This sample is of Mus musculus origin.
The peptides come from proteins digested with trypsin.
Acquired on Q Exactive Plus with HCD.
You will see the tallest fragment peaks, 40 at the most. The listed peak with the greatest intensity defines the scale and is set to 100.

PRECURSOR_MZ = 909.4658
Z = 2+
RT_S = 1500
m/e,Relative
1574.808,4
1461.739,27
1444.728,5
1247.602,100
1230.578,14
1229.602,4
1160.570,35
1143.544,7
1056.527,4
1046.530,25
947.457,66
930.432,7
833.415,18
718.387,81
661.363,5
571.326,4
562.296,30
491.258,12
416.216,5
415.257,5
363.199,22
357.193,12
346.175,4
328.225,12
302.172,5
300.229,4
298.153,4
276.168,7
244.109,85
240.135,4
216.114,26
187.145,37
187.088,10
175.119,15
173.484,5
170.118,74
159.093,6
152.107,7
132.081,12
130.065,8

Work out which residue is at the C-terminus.
Arginine, i.e. R.

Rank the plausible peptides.
GWLK(hib)SNVNDGVAQSTR
How sure: fairly high, 90%

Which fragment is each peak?
159.093 imm(W); 175.119 y1; 216.114 a2; 244.109 b2; 276.168 y2; 300.229 int. LK(hib)-CO; 302.172 int. K(hib)S; 328.225 int. LK(hib); 346.175 y3-NH3; 357.193 b3; 363.199 y3; 415.257 int. LK(hib)S; 416.216 int. K(hib)SN; 491.258 y4; 562.296 y5; 571.326 b4; 661.363 y6; 718.387 y7; 833.415 y8; 930.432 y9-NH3; 947.457 y9; 1046.530 y10; 1143.544 y11-NH3; 1160.570 y11; 1229.602 y12-H2O; 1230.578 y12-NH3; 1247.602 y12; 1461.739 y13; 1574.808 y14